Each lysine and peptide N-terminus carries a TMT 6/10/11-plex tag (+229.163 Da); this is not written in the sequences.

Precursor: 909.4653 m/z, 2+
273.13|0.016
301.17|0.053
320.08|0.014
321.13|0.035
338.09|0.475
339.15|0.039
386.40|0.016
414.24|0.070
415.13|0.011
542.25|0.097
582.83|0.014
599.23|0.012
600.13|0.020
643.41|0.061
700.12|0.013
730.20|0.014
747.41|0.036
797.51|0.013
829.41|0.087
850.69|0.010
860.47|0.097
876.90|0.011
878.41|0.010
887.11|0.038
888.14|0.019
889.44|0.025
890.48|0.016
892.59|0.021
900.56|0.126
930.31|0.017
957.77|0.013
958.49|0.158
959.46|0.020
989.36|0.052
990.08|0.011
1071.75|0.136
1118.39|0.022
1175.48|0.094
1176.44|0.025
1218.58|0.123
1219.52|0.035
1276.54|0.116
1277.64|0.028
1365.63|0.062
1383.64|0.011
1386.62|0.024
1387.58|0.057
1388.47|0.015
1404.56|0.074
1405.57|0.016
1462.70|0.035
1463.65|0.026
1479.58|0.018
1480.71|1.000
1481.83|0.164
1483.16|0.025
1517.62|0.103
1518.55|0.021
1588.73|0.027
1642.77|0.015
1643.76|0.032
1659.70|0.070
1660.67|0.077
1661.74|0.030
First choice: AIQTGEELFFDYR - 0.99
PTMs: only the fixed ones | Chemical formula: C81[13C]4H125N18[15N]O25 | Calculated monoisotopic mass: 1816.9199 Da | Precursor mass error: -2.1 ppm | Share of listed intensity explained: 82% | Bond coverage: 12 of 12 | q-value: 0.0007 | Source protein: Histone-lysine N-methyltransferase EZH2 (EZH2, Q15910) | Residues: 715-727 | Taxon: Homo sapiens | Precursor neutral mass: 1816.916 Da | Stretches of unproven order: none
Identified fragments:
273.13|0.016 "a1"
301.17|0.053 "b1"
320.08|0.014 "y2-H2O"
321.13|0.035 "y2-NH3"
338.09|0.475 "y2"
339.15|0.039 "unknown"
386.40|0.016 "unknown"
414.24|0.070 "b2"
415.13|0.011 "b2 M+1"
542.25|0.097 "b3"
582.83|0.014 "unknown"
599.23|0.012 "unknown"
600.13|0.020 "unknown"
643.41|0.061 "b4"
700.12|0.013 "unknown"
730.20|0.014 "unknown"
747.41|0.036 "y5"
797.51|0.013 "unknown"
829.41|0.087 "b6"
850.69|0.010 "unknown"
860.47|0.097 "y6"
876.90|0.011 "unknown"
878.41|0.010 "unknown"
887.11|0.038 "unknown"
888.14|0.019 "unknown"
889.44|0.025 "unknown"
890.48|0.016 "unknown"
892.59|0.021 "unknown"
900.56|0.126 "p-H2O++"
930.31|0.017 "unknown"
957.77|0.013 "unknown"
958.49|0.158 "b7"
959.46|0.020 "b7 M+1"
989.36|0.052 "y7"
990.08|0.011 "unknown"
1071.75|0.136 "unknown"
1118.39|0.022 "y8"
1175.48|0.094 "y9"
1176.44|0.025 "y9 M+1"
1218.58|0.123 "b9"
1219.52|0.035 "b9 M+1"
1276.54|0.116 "y10"
1277.64|0.028 "y10 M+1"
1365.63|0.062 "b10"
1383.64|0.011 "unknown"
1386.62|0.024 "y11-H2O"
1387.58|0.057 "y11-NH3"
1388.47|0.015 "y11-NH3 M+1"
1404.56|0.074 "y11"
1405.57|0.016 "y11 M+1"
1462.70|0.035 "b11-H2O"
1463.65|0.026 "unknown"
1479.58|0.018 "unknown"
1480.71|1.000 "b11"
1481.83|0.164 "b11 M+1"
1483.16|0.025 "unknown"
1517.62|0.103 "y12"
1518.55|0.021 "y12 M+1"
1588.73|0.027 "unknown"
1642.77|0.015 "unknown"
1643.76|0.032 "b12"
1659.70|0.070 "unknown"
1660.67|0.077 "unknown"
1661.74|0.030 "unknown"

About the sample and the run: Taxon: Homo sapiens. The digest was prepared with trypsin. Recorded with CID fragmentation (instrument: LTQ Orbitrap). MS2 resolution: low (0.5 m/z tolerance).